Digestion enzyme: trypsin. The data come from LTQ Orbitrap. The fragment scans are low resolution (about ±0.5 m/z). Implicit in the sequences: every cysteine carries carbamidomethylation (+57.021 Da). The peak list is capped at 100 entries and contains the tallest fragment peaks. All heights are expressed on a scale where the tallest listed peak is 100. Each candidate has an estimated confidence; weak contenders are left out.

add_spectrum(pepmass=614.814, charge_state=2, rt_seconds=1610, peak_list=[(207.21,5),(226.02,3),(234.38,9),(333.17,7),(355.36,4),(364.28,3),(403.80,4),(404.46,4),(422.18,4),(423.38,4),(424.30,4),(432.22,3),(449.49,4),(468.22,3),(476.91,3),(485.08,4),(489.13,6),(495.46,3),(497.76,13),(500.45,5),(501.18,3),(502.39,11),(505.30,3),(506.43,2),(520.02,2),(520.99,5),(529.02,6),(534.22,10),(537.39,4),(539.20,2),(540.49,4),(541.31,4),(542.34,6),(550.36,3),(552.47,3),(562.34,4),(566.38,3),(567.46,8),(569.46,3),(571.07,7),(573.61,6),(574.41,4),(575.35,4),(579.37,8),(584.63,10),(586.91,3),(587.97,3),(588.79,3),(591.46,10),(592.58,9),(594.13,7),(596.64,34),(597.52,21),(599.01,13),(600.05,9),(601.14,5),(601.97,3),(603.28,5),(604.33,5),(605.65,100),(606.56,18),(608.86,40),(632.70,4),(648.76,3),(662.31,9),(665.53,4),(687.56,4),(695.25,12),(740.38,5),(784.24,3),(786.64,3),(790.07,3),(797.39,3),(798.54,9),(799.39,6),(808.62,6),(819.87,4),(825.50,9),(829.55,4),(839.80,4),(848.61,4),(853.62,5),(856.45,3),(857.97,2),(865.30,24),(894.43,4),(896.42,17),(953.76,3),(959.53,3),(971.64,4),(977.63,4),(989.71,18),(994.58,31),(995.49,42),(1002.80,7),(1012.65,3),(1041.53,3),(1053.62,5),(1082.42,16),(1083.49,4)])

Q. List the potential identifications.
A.
* AYEGLQYAVSK (confidence 99%)

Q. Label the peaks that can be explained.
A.
- 207.21: a2+
- 234.38: y2+
- 333.17: y3+
- 364.28: b3+
- 497.76: y9++
- 534.22: b5+
- 579.37: y10++
- 605.65: precursor-H2O++
- 662.31: b6+
- 695.25: y6+
- 825.50: b7+
- 865.30: y8+
- 896.42: b8+
- 994.58: y9+
- 995.49: b9+
- 1082.42: b10+
- 1083.49: b10+ isotope

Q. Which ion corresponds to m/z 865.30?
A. m/z 865.30 is identified as y8+, representing the last 8 residues (GLQYAVSK), charge 1+.

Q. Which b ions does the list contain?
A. b3, b5, b6, b7, b8, b9 and b10.